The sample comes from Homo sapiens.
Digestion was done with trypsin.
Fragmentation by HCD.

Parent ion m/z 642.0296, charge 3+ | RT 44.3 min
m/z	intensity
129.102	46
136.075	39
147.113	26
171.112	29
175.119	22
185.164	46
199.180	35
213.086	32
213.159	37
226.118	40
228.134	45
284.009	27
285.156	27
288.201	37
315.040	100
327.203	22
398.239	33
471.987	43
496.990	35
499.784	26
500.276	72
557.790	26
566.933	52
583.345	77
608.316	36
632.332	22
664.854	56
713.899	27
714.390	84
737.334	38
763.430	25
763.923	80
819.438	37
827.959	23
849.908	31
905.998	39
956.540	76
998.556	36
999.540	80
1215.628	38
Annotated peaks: 175.119: y1, 288.201: y2, 999.540: y8, 500.276: y8²⁺, 557.790: y9²⁺, 1215.628: y10, 608.316: y10²⁺, 664.854: y11²⁺, 714.390: y12²⁺, 763.923: y13²⁺, 827.959: y14²⁺, 905.998: y16²⁺, 171.112: b2, 398.239: b4, 819.438: y14-NH3²⁺, 185.164: int(VI-CO), 213.086: int(DP), 213.159: int(VI), 228.134: int(VQ), 285.156: int(GVQ), 327.203: int(VQV)
Plausible peptides:
* LGVQVVITDPEKLDQ[Deamidated]IR (99%)
Monoisotopic mass: 1923.0677 Da
Mass error: -0.4 ppm
From protein: T-complex protein 1 subunit alpha (TCP1, P17987)
Species: Homo sapiens
Measured neutral mass: 1923.067 Da